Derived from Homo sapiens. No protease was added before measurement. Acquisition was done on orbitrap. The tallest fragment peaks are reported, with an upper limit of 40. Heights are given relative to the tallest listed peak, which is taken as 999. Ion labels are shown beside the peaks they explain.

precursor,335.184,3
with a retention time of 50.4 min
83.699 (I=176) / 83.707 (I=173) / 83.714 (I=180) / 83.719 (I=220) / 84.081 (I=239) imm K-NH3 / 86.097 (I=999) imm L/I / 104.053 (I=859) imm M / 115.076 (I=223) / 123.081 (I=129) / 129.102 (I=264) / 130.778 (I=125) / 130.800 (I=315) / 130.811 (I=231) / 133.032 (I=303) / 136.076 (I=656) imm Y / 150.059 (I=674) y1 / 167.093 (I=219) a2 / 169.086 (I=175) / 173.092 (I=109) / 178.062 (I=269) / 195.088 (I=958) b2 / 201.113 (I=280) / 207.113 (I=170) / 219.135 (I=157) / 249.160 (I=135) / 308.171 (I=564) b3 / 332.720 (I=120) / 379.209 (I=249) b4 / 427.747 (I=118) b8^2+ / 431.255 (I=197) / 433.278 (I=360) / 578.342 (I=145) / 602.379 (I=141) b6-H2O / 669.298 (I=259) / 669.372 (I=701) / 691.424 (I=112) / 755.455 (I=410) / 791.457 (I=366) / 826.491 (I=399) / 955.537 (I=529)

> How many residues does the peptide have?
A total of 9 residues.

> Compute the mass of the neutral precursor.
1002.530 Da = 3 × (m/z − 1.00728).

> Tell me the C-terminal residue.
M, that is, methionine.

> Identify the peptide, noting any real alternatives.
* GHLAKIYAM (very strong, 99%)

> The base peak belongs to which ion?
That's imm L/I at m/z 86.097, in other words the immonium ion of leucine or isoleucine.